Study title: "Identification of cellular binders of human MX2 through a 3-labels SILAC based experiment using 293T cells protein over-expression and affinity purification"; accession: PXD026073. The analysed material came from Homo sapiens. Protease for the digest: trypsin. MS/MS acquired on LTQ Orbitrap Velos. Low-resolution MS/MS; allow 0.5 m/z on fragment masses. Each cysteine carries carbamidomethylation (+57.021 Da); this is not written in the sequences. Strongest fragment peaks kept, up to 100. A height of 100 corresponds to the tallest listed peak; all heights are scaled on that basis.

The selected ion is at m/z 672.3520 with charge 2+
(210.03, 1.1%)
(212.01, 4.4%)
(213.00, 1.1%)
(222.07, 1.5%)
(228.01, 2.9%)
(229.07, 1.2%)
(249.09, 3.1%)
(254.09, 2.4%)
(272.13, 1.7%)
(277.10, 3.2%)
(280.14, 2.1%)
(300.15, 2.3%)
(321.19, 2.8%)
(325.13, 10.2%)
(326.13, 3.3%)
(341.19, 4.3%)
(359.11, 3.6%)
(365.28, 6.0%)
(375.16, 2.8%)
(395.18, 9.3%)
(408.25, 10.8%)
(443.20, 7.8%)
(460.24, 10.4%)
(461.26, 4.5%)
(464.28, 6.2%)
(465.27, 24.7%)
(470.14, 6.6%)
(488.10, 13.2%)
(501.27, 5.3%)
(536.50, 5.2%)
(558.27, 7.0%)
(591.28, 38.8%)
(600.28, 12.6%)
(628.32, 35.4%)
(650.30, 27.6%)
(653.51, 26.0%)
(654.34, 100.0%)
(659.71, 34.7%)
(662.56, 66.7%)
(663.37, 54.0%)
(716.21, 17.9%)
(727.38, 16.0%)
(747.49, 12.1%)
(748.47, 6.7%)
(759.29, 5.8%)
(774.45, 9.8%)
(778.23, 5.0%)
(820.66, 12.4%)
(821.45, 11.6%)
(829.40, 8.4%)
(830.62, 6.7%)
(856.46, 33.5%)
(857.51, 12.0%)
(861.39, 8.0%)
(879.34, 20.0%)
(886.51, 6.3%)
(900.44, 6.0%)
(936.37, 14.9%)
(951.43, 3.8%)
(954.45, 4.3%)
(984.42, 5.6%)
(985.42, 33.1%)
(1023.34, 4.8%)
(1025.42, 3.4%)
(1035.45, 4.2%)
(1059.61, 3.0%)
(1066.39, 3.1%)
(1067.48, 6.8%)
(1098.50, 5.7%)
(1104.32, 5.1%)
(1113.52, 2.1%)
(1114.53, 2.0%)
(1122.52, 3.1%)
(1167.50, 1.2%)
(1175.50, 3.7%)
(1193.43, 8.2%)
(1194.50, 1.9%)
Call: GSTLEEVYGSVAK(+4)
Match probability: 99%
Modifications: a SILAC label on K13
Precursor error: -1.8 ppm
Matched intensity: 40%
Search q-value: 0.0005
Protein: DNA polymerase epsilon catalytic subunit A (POLE, Q07864)
Organism: Homo sapiens
Neutral mass: 1342.689 Da
Residues whose order the peaks leave open: G1-S2
Ions assigned: y2 (222.07), b3-H2O (228.01), y3 (321.19), b4-H2O (341.19), b4 (359.11), y4 (408.25), a5 (460.24), y5 (465.27), b5-H2O (470.14), b5 (488.10), y11-H2O++ (591.28), y11++ (600.28), y6 (628.32), b7 (716.21), y7 (727.38), y8 (856.46), y8 13C (857.51), b8-H2O (861.39), b8 (879.34), b9 (936.37), y9 (985.42), b10 (1023.34), y10 (1098.50), b11 (1122.52), b12-H2O (1175.50), b12 (1193.43), b12 13C (1194.50)